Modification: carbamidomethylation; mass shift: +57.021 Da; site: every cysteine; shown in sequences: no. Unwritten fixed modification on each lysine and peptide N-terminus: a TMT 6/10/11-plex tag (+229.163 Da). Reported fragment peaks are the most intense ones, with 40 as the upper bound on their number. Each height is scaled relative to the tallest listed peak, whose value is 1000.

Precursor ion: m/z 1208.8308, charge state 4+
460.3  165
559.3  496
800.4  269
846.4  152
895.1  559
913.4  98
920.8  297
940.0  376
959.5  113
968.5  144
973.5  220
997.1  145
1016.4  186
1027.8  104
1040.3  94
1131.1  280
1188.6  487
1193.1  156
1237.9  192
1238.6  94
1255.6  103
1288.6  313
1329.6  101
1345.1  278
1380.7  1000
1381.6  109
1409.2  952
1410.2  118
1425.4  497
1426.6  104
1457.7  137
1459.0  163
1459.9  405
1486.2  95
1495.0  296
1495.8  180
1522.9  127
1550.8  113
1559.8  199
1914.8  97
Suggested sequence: TEVPGSPAGTEGNCQEATGPSTVDTQNEPLDMKEPDEEK [very strong]
PTMs: only the fixed ones; Calculated mass: 4831.2897 Da; Error: +0.9 ppm; Intensity explained: 84%; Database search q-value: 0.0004; Order not fixed by the main ion series: T1-E2, P4-S6, P7-A8, G9-E11, G12-Q15, P20-S21, T22-V23, T25-N27, P29-E34, P35-K39
Peak labels: 846.4 y5; 895.1 y11^2+; 959.5 y12^2+; 1131.1 y15^2+; 1188.6 y16^2+; 1288.6 y18^2+; 1380.7 y20^2+; 920.8 y20^3+; 1409.2 y21^2+; 940.0 y21^3+; 1459.9 y22^2+; 973.5 y22^3+; 1495.0 y23^2+; 997.1 y23^3+; 1559.8 y24^2+; 1040.3 y24^3+; 1345.1 y33^3+; 1425.4 y36^3+; 460.3 b2; 559.3 b3; 800.4 b6; 968.5 b8; 1255.6 b11; 1914.8 b17; 1522.9 b28^2+; 1486.2 y23-H2O^2+; 1550.8 y24-H2O^2+; 1238.6 y17^2+ or b11-NH3

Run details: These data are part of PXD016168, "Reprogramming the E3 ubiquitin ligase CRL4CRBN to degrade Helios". The sample comes from Homo sapiens. Recorded for this sample: run type: fraction series; strain: Jurkat; material: cells; health: T-cell acute lymphoblastic leukemia cell line; time: 4 hours; tmt channels: vehicle (DMSO) x3, ALV1 1 µM, ALV2 1 µM; fraction: 2. The proteins underwent trypsin digestion. MS instrument: Orbitrap Fusion Lumos | fragmentation: CID. Expect fragment mass errors of up to 0.5 m/z.